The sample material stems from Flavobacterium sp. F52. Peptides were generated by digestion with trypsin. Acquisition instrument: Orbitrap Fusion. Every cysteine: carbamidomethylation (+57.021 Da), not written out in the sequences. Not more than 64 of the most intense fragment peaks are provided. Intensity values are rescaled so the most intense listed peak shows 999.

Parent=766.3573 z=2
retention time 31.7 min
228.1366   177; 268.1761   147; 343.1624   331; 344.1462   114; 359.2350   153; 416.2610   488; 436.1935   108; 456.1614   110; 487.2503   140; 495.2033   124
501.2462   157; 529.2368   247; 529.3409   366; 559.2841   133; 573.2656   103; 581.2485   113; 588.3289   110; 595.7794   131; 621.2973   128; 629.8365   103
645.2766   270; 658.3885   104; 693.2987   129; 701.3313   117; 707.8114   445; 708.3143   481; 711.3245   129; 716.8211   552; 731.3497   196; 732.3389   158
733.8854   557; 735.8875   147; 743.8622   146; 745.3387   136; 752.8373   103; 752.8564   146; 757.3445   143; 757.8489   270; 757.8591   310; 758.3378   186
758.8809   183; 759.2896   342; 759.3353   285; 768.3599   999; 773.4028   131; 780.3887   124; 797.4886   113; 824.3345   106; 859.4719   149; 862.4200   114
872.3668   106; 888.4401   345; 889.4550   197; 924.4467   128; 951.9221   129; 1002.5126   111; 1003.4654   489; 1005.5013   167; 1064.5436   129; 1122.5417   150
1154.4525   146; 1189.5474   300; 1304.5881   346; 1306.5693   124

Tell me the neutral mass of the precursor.
Taking the proton mass 1.00728 off the m/z and then multiplying by 2 gives 1530.700 Da.

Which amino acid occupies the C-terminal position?
The residue is arginine (R).

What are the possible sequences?
VQDWN[Deamidated]DDEIGAIR 0.99

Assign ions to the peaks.
y3 +AIR 359.2350
y4 +G 416.2610
y5 +I 529.3409
y6 +E 658.3885
y7 +D 773.4028
y8 +D 888.4401
y9 +N[Deamidated] 1003.4654
y10 +W 1189.5474
y11 +D 1304.5881
y12++ +Q 716.8211
b2 +VQ 228.1366
b3 +D 343.1624
b4 +W 529.2368
b6 +N[Deamidated]D 759.2896
y12-H2O++ 707.8114
y12-NH3++ 708.3143
a4 501.2462
prec-H2O++ 757.3445
prec-NH3++ 757.8489

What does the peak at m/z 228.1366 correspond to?
Peak m/z 228.1366 -> b2: the first 2 residues (VQ), charge 1+.

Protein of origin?
Small ribosomal subunit protein uS13 (rpsM, A0A1G5J806, Flavobacterium anhuiense), residues 45 to 57.